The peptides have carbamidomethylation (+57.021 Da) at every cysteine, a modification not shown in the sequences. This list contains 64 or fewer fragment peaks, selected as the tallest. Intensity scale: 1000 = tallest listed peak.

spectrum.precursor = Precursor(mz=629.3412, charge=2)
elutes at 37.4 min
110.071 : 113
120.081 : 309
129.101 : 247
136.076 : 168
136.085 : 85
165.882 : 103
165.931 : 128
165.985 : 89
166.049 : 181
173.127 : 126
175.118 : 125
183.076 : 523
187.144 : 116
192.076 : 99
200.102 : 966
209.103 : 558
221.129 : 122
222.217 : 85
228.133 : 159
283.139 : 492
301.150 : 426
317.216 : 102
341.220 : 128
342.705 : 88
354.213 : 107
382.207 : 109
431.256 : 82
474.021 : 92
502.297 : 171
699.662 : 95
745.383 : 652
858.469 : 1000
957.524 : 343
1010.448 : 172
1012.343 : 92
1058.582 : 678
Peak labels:
y_3 317.216
y_4 431.256
y_5 502.297
y_7 745.383
y_8 858.469
y_9 957.524
y_10 1058.582
b_2 200.102
b_3 301.150
y_1-H2O 129.101
b_2-NH3 183.076
b_3-H2O 283.139
b_4-H2O 382.207
int(IN) 228.133
Peptide call: AQTVINEANGLK (secure)
Modified residues: none | Elemental formula: C53H92N16O19 | Precursor mass error: -3.7 ppm | Explained intensity: 65% | Cleavages seen: 7 of 11 | From protein: Peptide chain release factor 2 (prfB, A0AAP3YDT7) | Residues: 52-63

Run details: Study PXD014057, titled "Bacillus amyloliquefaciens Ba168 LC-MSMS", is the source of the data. The sample derives from Bacillus amyloliquefaciens. Shotgun proteomic profiling of the secreted proteins of the biocontrol strain Bacillus amyloliquefaciens Ba168 to identify antimicrobial proteins active against apple blue mold (Penicillium expansum). A single culture supernatant protein sample was analysed; no comparative groups. The sample: strain: Ba168 (CGMCC 6462); material: culture supernatant proteins; medium: inorganic nitrogen medium (glucose, ammonium sulfate); time: 72 h; extract: ammonium sulfate precipitate, tryptic digest. Enzymatic digestion was performed using trypsin. Instrument used: Q Exactive.